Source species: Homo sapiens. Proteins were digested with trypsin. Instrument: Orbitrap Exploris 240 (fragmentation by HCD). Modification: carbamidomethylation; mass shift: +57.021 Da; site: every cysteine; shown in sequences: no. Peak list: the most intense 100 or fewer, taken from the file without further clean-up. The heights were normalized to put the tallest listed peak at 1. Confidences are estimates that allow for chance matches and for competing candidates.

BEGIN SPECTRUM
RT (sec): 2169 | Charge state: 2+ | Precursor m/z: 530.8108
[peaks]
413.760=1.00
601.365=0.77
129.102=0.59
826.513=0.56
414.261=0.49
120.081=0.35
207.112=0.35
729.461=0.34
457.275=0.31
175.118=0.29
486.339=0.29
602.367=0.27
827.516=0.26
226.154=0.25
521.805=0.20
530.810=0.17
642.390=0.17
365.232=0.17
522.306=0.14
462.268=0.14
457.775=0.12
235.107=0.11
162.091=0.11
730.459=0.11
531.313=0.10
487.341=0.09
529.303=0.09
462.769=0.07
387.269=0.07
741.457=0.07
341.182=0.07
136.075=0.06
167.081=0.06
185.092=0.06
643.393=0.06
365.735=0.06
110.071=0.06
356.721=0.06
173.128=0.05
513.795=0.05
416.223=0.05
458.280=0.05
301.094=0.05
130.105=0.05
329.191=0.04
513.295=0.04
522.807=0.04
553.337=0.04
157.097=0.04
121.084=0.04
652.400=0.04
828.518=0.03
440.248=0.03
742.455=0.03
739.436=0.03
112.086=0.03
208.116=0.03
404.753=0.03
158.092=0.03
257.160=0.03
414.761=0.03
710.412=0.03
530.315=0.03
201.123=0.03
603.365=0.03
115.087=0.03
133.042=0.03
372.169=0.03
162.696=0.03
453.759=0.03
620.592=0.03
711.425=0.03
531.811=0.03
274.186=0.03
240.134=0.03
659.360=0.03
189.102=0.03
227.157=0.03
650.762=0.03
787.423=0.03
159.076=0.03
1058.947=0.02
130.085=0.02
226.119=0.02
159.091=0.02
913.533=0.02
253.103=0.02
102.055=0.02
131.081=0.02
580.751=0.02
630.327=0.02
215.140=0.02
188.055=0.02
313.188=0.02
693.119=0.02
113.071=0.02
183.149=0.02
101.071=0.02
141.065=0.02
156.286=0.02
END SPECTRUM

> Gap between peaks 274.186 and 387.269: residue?
Subtraction gives 113.083, which matches the residue mass of leucine or isoleucine (L/I) (113.084).

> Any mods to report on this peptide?
Modifications to report: none.

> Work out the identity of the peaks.
y1 +R 175.12; y2 +V 274.19; y3 +L 387.27; y4 +V 486.34; y5 +D 601.37; y6 +K 729.46; y6 2+ 365.23; y7 +P 826.51; y7 2+ 413.76; y8 2+ +S 457.28; b2 +FS 235.11; y1-NH3 158.09; y2-NH3 257.16; y6-NH3 2+ 356.72; y7-H2O 2+ 404.75; a2 207.11; prec-H2O 2+ 521.81; prec 2+ 530.81; internal-SP-CO 157.10; internal-SP-H2O 167.08; internal-SP 185.09; internal-PK 226.15; internal-SPK 313.19; internal-PKD 341.18; internal-PKDV 440.25; internal-PKDVLV 652.40; R-NH3 immonium 112.09; F immonium 120.08; F immonium isotope 121.08; a2 isotope 208.12; internal-PK isotope 227.16; y6 2+ isotope 365.74; y7 2+ isotope 414.26; y7 2+ 2nd isotope 414.76; y8 2+ isotope 457.78; y8 2+ 2nd isotope 458.28; y4 isotope 487.34; prec-H2O 2+ isotope 522.31; prec-H2O 2+ 2nd isotope 522.81; prec 2+ isotope 531.31; prec 2+ 2nd isotope 531.81; y5 isotope 602.37; y5 2nd isotope 603.37; y6 isotope 730.46; y7 isotope 827.52; y7 2nd isotope 828.52

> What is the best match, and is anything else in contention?
FSPKDVLVR
Estimated confidence: 0.99

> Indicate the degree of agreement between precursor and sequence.
Referenced to the computed m/z of 530.8111, the error is -0.6 ppm.

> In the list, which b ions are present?
b2.

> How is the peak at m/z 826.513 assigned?
The ion y7 gives the peak at m/z 826.513; it corresponds to the last 7 residues (PKDVLVR), charge 1+.

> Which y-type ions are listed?
y1, y2, y3, y4, y5, y6, y7 and y8.